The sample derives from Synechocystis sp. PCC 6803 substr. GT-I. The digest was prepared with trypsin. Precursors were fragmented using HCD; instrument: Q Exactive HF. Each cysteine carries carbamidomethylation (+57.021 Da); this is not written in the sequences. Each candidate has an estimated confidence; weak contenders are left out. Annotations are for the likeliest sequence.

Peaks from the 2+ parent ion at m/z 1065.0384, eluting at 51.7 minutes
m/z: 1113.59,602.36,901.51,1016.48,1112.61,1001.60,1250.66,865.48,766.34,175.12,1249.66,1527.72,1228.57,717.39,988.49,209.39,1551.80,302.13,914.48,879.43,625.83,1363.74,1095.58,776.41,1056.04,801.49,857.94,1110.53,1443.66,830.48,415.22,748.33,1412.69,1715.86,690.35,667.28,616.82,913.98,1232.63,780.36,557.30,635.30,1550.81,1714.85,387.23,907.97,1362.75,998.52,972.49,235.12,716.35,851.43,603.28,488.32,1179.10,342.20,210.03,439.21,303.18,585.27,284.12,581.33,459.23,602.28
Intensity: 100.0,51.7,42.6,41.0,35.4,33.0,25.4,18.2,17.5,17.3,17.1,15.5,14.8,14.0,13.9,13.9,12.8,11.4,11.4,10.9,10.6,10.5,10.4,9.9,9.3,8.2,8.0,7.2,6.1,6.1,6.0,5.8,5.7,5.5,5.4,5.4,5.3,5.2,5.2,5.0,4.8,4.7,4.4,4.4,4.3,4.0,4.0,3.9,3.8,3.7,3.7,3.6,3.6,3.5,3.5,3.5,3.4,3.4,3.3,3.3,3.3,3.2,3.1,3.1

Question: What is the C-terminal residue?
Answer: Arginine, i.e. R.

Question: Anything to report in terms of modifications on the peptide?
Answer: Yes. Modification(s): deamidation on N11 and deamidation on N14.

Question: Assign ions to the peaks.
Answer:
175.12	y1
488.32	y4
602.36	y5
717.39	y6
830.48	y7
901.51	y8
1113.59	y10
557.30	y10(2+)
1250.66	y11
625.83	y11(2+)
1363.74	y12
1551.80	y14
776.41	y14(2+)
1714.85	y15
857.94	y15(2+)
914.48	y16(2+)
302.13	b3
415.22	b4
635.30	b6
766.34	b7
879.43	b8
1016.48	b9
1228.57	b11
1412.69	b13
1527.72	b14
998.52	y9-18
1095.58	y10-18
1232.63	y11-18
616.82	y11-18(2+)
284.12	b3-18
748.33	b7-18
387.23	a4
851.43	a8
988.49	a9
1056.04	prec-18(2+)
235.12	internal-HP
439.21	internal-GMIH
1715.86	y15 M+1

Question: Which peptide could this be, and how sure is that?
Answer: VSDLYGMIHPN(+0.98)ALN(+0.98)NLTVR, 99%

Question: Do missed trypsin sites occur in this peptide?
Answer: Zero missed sites.